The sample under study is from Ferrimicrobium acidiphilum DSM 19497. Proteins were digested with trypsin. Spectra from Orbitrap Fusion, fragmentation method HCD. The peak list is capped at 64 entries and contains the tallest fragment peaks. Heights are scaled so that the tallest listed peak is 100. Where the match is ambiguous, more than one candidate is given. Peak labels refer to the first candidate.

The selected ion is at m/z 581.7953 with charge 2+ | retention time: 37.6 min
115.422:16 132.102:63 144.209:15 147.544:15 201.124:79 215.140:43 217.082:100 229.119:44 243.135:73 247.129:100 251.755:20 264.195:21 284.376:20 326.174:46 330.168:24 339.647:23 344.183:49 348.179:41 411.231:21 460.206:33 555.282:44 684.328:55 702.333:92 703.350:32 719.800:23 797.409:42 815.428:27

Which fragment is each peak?
132.102 is y1; 247.129 is y2; 348.179 is y3; 243.135 is b2; 344.183 is b3; 702.333 is b7; 815.428 is b8; 229.119 is y2-H2O; 330.168 is y3-H2O; 326.174 is b3-H2O; 684.328 is b7-H2O; 797.409 is b8-H2O; 215.140 is a2; 201.124 is TV internal; 217.082 is TD internal

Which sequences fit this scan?
- LETVGSDITDL (confidence 99%)

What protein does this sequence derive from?
YecA family protein (FEAC_00450, A0A0D8FXV6), residues 187 to 197.

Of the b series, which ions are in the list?
b2, b3, b7 and b8.

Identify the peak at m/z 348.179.
The signal at m/z 348.179 corresponds to y3, namely the last 3 residues (TDL), charge 1+.